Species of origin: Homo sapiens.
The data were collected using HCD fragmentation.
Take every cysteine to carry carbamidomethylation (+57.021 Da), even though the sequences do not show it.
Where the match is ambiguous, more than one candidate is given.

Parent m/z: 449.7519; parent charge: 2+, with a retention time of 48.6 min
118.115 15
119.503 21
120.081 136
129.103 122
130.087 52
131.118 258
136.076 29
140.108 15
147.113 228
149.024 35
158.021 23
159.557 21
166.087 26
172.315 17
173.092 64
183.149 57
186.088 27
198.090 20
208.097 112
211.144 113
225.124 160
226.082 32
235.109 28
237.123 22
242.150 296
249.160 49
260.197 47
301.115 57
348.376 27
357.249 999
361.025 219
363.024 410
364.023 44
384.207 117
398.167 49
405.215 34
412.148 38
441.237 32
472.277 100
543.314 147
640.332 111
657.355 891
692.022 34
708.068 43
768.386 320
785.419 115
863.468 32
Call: LQNADPLK
Confidence in the match: secure, 99%
Calculated mass: 897.4920 Da
Intensity explained: 69%
Backbone bonds with an ion: 7 of 7
Organism: Homo sapiens
Measured neutral mass: 897.489 Da
Residues the ladder does not order: none
Ion assignments: {"129.103": "y1-H2O", "130.087": "y1-NH3", "147.113": "y1", "183.149": "internal PL-CO", "186.088": "internal NA", "211.144": "internal PL", "225.124": "b2-NH3", "242.150": "b2", "260.197": "y2", "301.115": "internal NAD", "357.249": "y3", "384.207": "y7-H2O²⁺", "398.167": "internal NADP", "441.237": "parent-NH3²⁺", "472.277": "y4", "543.314": "y5", "640.332": "y6-NH3", "657.355": "y6", "768.386": "y7-NH3", "785.419": "y7"}